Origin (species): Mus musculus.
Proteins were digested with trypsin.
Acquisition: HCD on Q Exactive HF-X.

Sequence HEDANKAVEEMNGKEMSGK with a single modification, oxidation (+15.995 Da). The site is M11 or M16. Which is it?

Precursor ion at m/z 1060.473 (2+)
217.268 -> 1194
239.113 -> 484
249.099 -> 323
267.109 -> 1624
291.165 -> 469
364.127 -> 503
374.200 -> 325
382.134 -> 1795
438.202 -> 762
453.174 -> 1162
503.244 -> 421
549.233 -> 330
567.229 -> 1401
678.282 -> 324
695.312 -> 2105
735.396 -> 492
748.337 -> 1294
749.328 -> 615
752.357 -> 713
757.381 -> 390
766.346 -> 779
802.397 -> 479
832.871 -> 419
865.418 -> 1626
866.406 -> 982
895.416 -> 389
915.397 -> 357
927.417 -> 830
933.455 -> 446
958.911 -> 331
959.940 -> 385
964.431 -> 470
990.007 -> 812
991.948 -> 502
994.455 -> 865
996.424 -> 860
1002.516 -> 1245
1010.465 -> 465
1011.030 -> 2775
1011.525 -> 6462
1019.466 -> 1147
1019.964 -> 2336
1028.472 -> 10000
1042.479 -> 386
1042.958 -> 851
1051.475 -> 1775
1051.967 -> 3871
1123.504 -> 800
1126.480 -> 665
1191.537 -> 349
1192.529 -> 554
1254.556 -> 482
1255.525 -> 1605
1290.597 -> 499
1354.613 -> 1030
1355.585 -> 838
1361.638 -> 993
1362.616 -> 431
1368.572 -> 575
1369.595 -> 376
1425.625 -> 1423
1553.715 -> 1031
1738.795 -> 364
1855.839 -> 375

M16 bears the modification, and the peptide is HEDANKAVEEMNGKEM(ox)SGK. The signal assigned to y4 at 438.202, y7 at 752.357 and y8 at 866.406 is compatible with M16 and not with M11.

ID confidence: very high
Fragment assignments: a2 = 239.113; b2-18 = 249.099; b2 = 267.109; y3 = 291.165; b3-18 = 364.127; b3 = 382.134; y4 = 438.202; b4 = 453.174; y5-64 = 503.244; y5-18 = 549.233; b6-17 = 678.282; b6 = 695.312; b7-18 = 748.337; b7-17 = 749.328; y7 = 752.357; b7 = 766.346; b15-18(2+) = 832.871; b8 = 865.418; y8 = 866.406; b16(2+) = 915.397; y17(2+) = 927.417; b17(2+) = 958.911; y18-64(2+) = 959.940; y18(2+) = 991.948; b9 = 994.455; precursor-64(2+) = 1028.472; precursor-18(2+) = 1051.475; precursor-17(2+) = 1051.967; b10 = 1123.504; y10 = 1126.480; y11-64 = 1191.537; b11 = 1254.556; y11 = 1255.525; y12-64 = 1290.597; y12 = 1354.613; y13-64 = 1361.638; b12 = 1368.572; b13 = 1425.625; b14 = 1553.715; y16 = 1738.795